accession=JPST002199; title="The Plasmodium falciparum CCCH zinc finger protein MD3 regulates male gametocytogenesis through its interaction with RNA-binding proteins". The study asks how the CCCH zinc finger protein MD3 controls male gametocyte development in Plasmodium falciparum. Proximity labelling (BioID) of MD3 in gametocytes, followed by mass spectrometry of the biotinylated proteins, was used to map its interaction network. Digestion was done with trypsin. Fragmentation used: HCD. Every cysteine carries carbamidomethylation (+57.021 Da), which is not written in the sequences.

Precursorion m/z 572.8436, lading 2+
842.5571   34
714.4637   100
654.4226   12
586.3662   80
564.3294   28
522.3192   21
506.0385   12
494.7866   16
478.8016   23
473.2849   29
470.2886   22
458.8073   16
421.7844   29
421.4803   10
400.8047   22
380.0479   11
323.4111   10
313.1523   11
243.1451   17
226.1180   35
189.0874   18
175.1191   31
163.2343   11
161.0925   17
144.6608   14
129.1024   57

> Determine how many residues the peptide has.
A total of 10 residues.

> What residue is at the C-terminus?
Arginine, i.e. R.

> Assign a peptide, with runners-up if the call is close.
TSNKKLQAVR, probability 0.99

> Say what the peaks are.
a2 161.0925
y1 175.1191
b2 189.0874
int. NK 243.1451
y7 2+ 421.7844
y8-NH3 2+ 470.2886
y4 473.2849
y8 2+ 478.8016
y9 2+ 522.3192
p-NH3 2+ 564.3294
y5 586.3662
y6 714.4637
y7 842.5571

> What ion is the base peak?
The signal at m/z 714.4637 corresponds to y6, namely the last 6 residues (KLQAVR), charge 1+.

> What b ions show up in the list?
b2.

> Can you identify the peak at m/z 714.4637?
m/z 714.4637 is due to y6, that is, the last 6 residues (KLQAVR), charge 1+.

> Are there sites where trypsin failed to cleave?
Yes, 2: after K4 and K5.